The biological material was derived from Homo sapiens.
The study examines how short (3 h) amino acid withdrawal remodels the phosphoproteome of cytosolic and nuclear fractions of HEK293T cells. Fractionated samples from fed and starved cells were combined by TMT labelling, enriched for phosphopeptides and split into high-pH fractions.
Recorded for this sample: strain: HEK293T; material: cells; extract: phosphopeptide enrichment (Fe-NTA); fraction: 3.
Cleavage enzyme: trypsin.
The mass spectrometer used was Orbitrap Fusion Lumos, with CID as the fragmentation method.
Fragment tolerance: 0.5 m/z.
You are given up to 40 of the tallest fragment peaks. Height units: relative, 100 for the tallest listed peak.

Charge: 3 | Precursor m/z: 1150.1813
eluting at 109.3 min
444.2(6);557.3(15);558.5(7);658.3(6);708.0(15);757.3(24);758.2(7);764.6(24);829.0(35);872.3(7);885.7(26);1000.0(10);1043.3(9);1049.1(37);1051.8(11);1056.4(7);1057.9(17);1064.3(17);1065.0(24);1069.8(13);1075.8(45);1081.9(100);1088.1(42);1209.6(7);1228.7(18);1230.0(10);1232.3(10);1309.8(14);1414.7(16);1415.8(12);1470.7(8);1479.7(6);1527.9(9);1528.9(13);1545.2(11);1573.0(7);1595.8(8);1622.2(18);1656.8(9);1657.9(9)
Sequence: [TMT6plex]-TIITVDQDLGELELNDESSDS[Phospho]DEEMTAVA
Conf.: long shot
Other possibilities: [TMT6plex]-TIITVDQDLGELELNDESSDSDEEMT[Phospho]AVA (long shot); [TMT6plex]-TIITVDQDLGELELNDESS[Phospho]DSDEEMTAVA (long shot); [TMT6plex]-TIITVDQDLGELELNDES[Phospho]SDSDEEMTAVA (long shot)
Protein match: Translation machinery-associated protein 16 (TMA16, Q96EY4)
Protein positions: 175-203
Precursor neutral mass: 3447.522 Da
Fragment annotation for the first candidate:
444.2(6) (b2);557.3(15) (b3);558.5(7) (b3 13C);658.3(6) (b4);708.0(15) (b11^2);757.3(24) (b5);758.2(7) (b5 13C);764.6(24) (b12^2);829.0(35) (b13^2);872.3(7) (b6);885.7(26) (b14^2);1000.0(10) (b16^2);1043.3(9) (unassigned);1049.1(37) (unassigned);1051.8(11) (unassigned);1056.4(7) (unassigned);1057.9(17) (unassigned);1064.3(17) (unassigned);1065.0(24) (b17^2);1069.8(13) (unassigned);1075.8(45) (unassigned);1081.9(100) (unassigned);1088.1(42) (unassigned);1209.6(7) (unassigned);1228.7(18) (b9);1230.0(10) (unassigned);1232.3(10) (unassigned);1309.8(14) (unassigned);1414.7(16) (b11 or b23^2);1415.8(12) (unassigned);1470.7(8) (unassigned);1479.7(6) (unassigned);1527.9(9) (b12);1528.9(13) (unassigned);1545.2(11) (unassigned);1573.0(7) (unassigned);1595.8(8) (unassigned);1622.2(18) (unassigned);1656.8(9) (b13);1657.9(9) (b13 13C)